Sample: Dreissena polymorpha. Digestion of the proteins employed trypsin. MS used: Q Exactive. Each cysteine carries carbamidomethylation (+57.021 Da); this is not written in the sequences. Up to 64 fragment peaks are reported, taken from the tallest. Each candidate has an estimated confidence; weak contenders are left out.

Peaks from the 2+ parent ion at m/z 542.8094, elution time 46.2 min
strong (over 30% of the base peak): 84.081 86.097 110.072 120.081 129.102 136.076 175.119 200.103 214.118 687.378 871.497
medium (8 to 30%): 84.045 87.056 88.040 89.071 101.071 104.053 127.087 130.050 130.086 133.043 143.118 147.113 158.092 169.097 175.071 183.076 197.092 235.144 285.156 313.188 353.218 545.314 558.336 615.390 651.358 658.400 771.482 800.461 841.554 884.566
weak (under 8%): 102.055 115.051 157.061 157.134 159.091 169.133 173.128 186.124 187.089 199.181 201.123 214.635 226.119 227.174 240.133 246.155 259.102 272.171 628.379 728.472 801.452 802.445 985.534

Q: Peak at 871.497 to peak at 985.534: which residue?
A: The residue matching the gap of 114.037 is asparagine (N), residue mass 114.043.

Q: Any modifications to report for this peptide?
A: The answer is no.

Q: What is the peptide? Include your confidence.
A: VNALEAQLAR
P(correct): 99%

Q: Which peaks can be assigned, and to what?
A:
| m/z | ion |
|---|---|
| 84.045 | imm E-H2O |
| 86.097 | imm L/I |
| 87.056 | imm N |
| 101.071 | imm Q |
| 102.055 | imm E |
| 158.092 | y1-NH3 |
| 175.119 | y1 |
| 186.124 | a2 |
| 197.092 | b2-NH3 |
| 214.118 | b2 |
| 246.155 | y2 |
| 285.156 | b3 |
| 313.188 | internal AQL |
| 558.336 | y5 |
| 687.378 | y6 |
| 800.461 | y7 |
| 871.497 | y8 |
| 985.534 | y9 |

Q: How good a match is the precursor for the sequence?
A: The deviation from the calculated m/z of 542.8091 is +0.5 ppm.

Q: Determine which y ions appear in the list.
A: y1, y2, y5, y6, y7, y8 and y9.